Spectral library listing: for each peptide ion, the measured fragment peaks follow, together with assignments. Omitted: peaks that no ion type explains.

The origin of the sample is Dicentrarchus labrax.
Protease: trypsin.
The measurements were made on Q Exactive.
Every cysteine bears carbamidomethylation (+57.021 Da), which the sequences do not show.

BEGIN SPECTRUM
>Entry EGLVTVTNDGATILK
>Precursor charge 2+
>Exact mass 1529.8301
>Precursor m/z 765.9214
No. | m/z | Rel. Int. | assignment
1 | 129.1023 | 22 | y1-H2O+
2 | 130.0862 | 16 | y1-NH3+
3 | 147.1126 | 24 | y1+
4 | 169.0608 | 19 | b2-H2O+
5 | 187.0712 | 73 | b2+
6 | 272.1604 | 17 | a3+
7 | 282.1445 | 22 | b3-H2O+
8 | 300.1550 | 97 | b3+
9 | 371.2281 | 16 | internal-GLVT
10 | 474.3272 | 15 | y4+
11 | 482.2614 | 39 | b5-H2O+
12 | 602.3872 | 28 | y6+
13 | 831.4567 | 28 | y8+
14 | 932.5033 | 100 | y9+
15 | 1031.5706 | 40 | y10+
16 | 1132.6185 | 87 | y11+
17 | 1231.6884 | 22 | y12+
END SPECTRUM
ID confidence: 0.99

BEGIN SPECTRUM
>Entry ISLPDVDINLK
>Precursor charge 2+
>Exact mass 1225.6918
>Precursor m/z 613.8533
No. | m/z | Rel. Int. | assignment
1 | 86.0970 | 100 | imm. L/I
2 | 129.1024 | 6 | y1-H2O+
3 | 130.0864 | 2 | y1-NH3+
4 | 147.1126 | 6 | y1+
5 | 173.1285 | 8 | a2+
6 | 183.1127 | 6 | b2-H2O+
7 | 183.1492 | 3 | internal-LP-CO
8 | 185.0919 | 3 | internal-PD-CO
9 | 200.1395 | 1 | internal-IN-CO
10 | 201.1232 | 14 | b2+
11 | 211.1439 | 1 | internal-LP
12 | 213.0869 | 7 | internal-PD
13 | 228.1342 | 2 | internal-IN
14 | 229.1182 | 3 | internal-DI
15 | 260.1968 | 2 | y2+
16 | 296.1967 | 7 | b3-H2O+
17 | 312.1554 | 3 | internal-PDV
18 | 314.2070 | 4 | b3+
19 | 343.1617 | 2 | internal-DIN
20 | 357.2133 | 1 | y3-NH3+
21 | 374.2398 | 7 | y3+
22 | 427.1819 | 8 | internal-PDVD
23 | 457.2533 | 22 | y8++
24 | 487.3241 | 6 | y4+
25 | 513.7962 | 2 | y9++
26 | 540.2670 | 2 | internal-PDVDI
27 | 602.3498 | 4 | y5+
28 | 654.3085 | 3 | internal-PDVDIN
29 | 701.4183 | 9 | y6+
30 | 816.4449 | 10 | y7+
31 | 896.4734 | 1 | y8-NH3+
32 | 913.4990 | 24 | y8+
33 | 1026.5775 | 1 | y9+
34 | 1113.6111 | 2 | y10+
END SPECTRUM
ID confidence: 0.99

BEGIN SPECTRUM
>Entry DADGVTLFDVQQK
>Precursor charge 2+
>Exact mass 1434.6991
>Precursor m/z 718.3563
No. | m/z | Rel. Int. | assignment
1 | 101.0714 | 14 | imm. Q
2 | 120.0810 | 100 | imm. F
3 | 129.1023 | 20 | y1-H2O+
4 | 130.0864 | 8 | y1-NH3+
5 | 147.1128 | 12 | y1+
6 | 159.0764 | 36 | a2+
7 | 187.0713 | 44 | b2+
8 | 187.1441 | 10 | internal-TL-CO
9 | 201.1232 | 6 | internal-VT
10 | 215.1390 | 11 | internal-TL
11 | 233.1648 | 51 | internal-LF-CO
12 | 244.0927 | 8 | internal-ADG
13 | 257.1604 | 8 | y2-H2O+
14 | 258.1449 | 18 | y2-NH3+
15 | 261.1597 | 11 | internal-LF
16 | 263.1026 | 8 | internal-FD
17 | 272.1240 | 6 | internal-DGV
18 | 275.1711 | 10 | y2+
19 | 302.0983 | 16 | b3+
20 | 341.1087 | 6 | b4-H2O+
21 | 359.1194 | 39 | b4+
22 | 385.2194 | 17 | y3-H2O+
23 | 386.2029 | 20 | y3-NH3+
24 | 403.2318 | 9 | y3+
25 | 430.1929 | 17 | a5+
26 | 458.1882 | 7 | b5+
27 | 477.2335 | 6 | internal-TLFD
28 | 502.2982 | 24 | y4+
29 | 617.3252 | 23 | y5+
30 | 764.3934 | 37 | y6+
31 | 877.4780 | 17 | y7+
32 | 978.5248 | 54 | y8+
33 | 1059.5801 | 9 | y9-H2O+
END SPECTRUM
ID confidence: 0.99

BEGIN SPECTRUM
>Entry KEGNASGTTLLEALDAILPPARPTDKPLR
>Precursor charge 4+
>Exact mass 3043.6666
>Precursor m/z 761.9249
No. | m/z | Rel. Int. | assignment
1 | 215.1383 | 5 | internal-TL
2 | 216.0974 | 4 | internal-ASG
3 | 227.1751 | 5 | internal-LL
4 | 229.1182 | 8 | internal-LD
5 | 243.1334 | 11 | internal-LE
6 | 300.1549 | 16 | internal-ALD
7 | 314.1707 | 7 | internal-LEA
8 | 413.2390 | 6 | internal-LDAI
9 | 414.6947 | 8 | b9-H2O++
10 | 429.1975 | 5 | internal-EALD
11 | 471.2389 | 5 | b10-H2O++
12 | 480.2435 | 5 | b10++
13 | 500.2428 | 5 | b5+
14 | 513.3506 | 100 | y4+
15 | 575.8353 | 5 | y10++
16 | 592.3009 | 6 | b12-H2O++
17 | 615.8525 | 9 | y11-NH3++
18 | 624.3641 | 83 | y11++
19 | 627.8184 | 6 | b13-H2O++
20 | 636.8254 | 7 | b13++
21 | 637.3274 | 7 | b13++ iso1
22 | 680.9056 | 35 | y12++
23 | 712.3992 | 14 | y6-NH3+
24 | 737.4480 | 31 | y13++
25 | 750.8818 | 4 | b15++
26 | 772.9664 | 28 | y14++
27 | 826.4763 | 11 | y7+
28 | 828.3823 | 12 | b9-H2O+
29 | 830.4799 | 49 | y15++
30 | 830.9808 | 59 | y15++ iso1
31 | 846.3932 | 16 | b9+
32 | 887.0226 | 17 | y16++
33 | 887.5234 | 22 | y16++ iso1
34 | 922.5374 | 10 | y17++
35 | 923.0421 | 12 | y17++ iso1
36 | 941.4669 | 6 | b10-H2O+
37 | 959.4798 | 41 | b10+
38 | 987.0641 | 11 | y18++
39 | 987.5628 | 19 | y18++ iso1
40 | 1054.5461 | 4 | b11-H2O+
41 | 1072.5630 | 20 | b11+
42 | 1201.6101 | 11 | b12+
43 | 1230.6958 | 5 | y11-NH3+
44 | 1272.6427 | 19 | b13+
END SPECTRUM
ID confidence: 0.99